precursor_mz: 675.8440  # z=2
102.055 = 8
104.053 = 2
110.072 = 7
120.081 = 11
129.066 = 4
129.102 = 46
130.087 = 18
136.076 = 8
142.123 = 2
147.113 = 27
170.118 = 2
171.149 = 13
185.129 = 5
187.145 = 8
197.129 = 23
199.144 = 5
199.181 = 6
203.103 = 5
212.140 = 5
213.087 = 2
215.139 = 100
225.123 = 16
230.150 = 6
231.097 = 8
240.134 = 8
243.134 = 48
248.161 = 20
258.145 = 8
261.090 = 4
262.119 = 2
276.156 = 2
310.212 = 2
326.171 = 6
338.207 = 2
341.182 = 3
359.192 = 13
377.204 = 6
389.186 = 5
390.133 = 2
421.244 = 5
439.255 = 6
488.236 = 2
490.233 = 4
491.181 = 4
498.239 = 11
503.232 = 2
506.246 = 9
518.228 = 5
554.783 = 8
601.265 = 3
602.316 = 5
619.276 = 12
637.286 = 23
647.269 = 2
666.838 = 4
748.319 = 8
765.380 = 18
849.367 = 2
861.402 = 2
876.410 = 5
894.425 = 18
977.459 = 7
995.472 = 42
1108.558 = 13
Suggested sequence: ELITEKMEETK (high)
Modified residues: none
Matched intensity: 80%
Cleavages seen: 9 of 10
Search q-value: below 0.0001
Protein's organism: Mus musculus
Observed mass: 1349.673 Da
Order taken from the database: E1-L2
Fragment ions: 147.11 -> y1; 248.16 -> y2; 377.20 -> y3; 506.25 -> y4; 637.29 -> y5; 765.38 -> y6; 894.43 -> y7; 995.47 -> y8; 498.24 -> y8^2; 1108.56 -> y9; 554.78 -> y9^2; 243.13 -> b2; 129.10 -> y1-H2O; 130.09 -> y1-NH3; 230.15 -> y2-H2O; 359.19 -> y3-H2O; 488.24 -> y4-H2O; 619.28 -> y5-H2O; 876.41 -> y7-H2O; 977.46 -> y8-H2O; 602.32 -> y10-H2O^2; 225.12 -> b2-H2O; 338.21 -> b3-H2O; 439.26 -> b4-H2O; 102.06 -> a1; 215.14 -> a2; 666.84 -> p-H2O^2; 203.10 -> int(TE-CO); 213.09 -> int(TE-H2O); 231.10 -> int(TE); 240.13 -> int(EK-H2O); 258.15 -> int(EK); 261.09 -> int(ME); 389.19 -> int(EKM); 390.13 -> int(MEE); 490.23 -> int(TEKM); 491.18 -> int(MEET); 518.23 -> int(EKME); 104.05 -> imm(M)

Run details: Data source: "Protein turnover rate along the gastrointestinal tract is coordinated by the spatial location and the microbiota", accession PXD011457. Origin (species): Mus musculus. Conditions of this sample: fraction: SAX fraction pH 3. The peptides result from digestion with trypsin. Fragmentation was carried out by HCD.